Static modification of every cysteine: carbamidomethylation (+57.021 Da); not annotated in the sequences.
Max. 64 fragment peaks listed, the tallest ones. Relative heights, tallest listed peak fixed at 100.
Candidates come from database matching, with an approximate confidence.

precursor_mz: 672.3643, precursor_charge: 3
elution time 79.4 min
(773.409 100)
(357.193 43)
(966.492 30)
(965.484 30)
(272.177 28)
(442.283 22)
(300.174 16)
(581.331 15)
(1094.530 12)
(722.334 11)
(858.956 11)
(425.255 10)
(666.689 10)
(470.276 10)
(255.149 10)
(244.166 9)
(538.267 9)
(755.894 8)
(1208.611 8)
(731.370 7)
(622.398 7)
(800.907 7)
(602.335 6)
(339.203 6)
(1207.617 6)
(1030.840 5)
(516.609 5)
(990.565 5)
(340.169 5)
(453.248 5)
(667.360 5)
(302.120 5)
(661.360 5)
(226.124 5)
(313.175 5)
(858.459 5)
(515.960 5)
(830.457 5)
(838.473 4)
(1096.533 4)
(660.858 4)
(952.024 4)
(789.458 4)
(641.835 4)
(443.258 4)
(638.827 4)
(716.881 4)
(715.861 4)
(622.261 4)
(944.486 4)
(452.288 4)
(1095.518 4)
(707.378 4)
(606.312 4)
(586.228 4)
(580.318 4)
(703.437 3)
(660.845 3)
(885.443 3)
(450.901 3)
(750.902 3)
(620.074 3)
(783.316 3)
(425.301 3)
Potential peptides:
1. WLGIPQLIQ[Deamidated]PHEMINPK: 99%
Theoretical neutral mass: 2014.0710 Da | Error: +0.0 ppm | Order not shown by the fragments: W1-L2, P5-Q6, P10-H11, M13-N15, P16-K17
Fragment assignments:
(773.409 100) "y13++"
(357.193 43) "b3+"
(966.492 30) "y8+ 13C"
(965.484 30) "y8+"
(272.177 28) "a2+"
(442.283 22) "a4+"
(300.174 16) "b2+"
(581.331 15) "internal PQLIQ[Deamidated]"
(1094.530 12) "y9+"
(722.334 11) "internal PHEMIN"
(858.956 11) "unknown"
(425.255 10) "unknown"
(666.689 10) "p-NH3+++"
(470.276 10) "b4+"
(255.149 10) "unknown"
(244.166 9) "y2+"
(538.267 9) "unknown"
(755.894 8) "unknown"
(1208.611 8) "y10+ 13C"
(731.370 7) "y6+"
(622.398 7) "unknown"
(800.907 7) "unknown"
(602.335 6) "y5+"
(339.203 6) "internal IPQ"
(1207.617 6) "y10+"
(1030.840 5) "unknown"
(516.609 5) "unknown"
(990.565 5) "unknown"
(340.169 5) "unknown"
(453.248 5) "unknown"
(667.360 5) "unknown"
(302.120 5) "unknown"
(661.360 5) "y11++ 13C"
(226.124 5) "unknown"
(313.175 5) "unknown"
(858.459 5) "y15++"
(515.960 5) "unknown"
(830.457 5) "unknown"
(838.473 4) "unknown"
(1096.533 4) "unknown"
(660.858 4) "y11++"
(952.024 4) "unknown"
(789.458 4) "unknown"
(641.835 4) "unknown"
(443.258 4) "unknown"
(638.827 4) "unknown"
(716.881 4) "unknown"
(715.861 4) "unknown"
(622.261 4) "unknown"
(944.486 4) "unknown"
(452.288 4) "internal IPQL"
(1095.518 4) "unknown"
(707.378 4) "b12++"
(606.312 4) "unknown"
(586.228 4) "unknown"
(580.318 4) "unknown"
(703.437 3) "unknown"
(660.845 3) "unknown"
(885.443 3) "unknown"
(450.901 3) "unknown"
(750.902 3) "unknown"
(620.074 3) "unknown"
(783.316 3) "unknown"
(425.301 3) "unknown"

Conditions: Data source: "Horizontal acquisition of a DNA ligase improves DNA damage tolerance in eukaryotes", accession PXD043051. Sampled organism(s): Adineta vaga. Digestion: trypsin. Run on timsTOF Pro.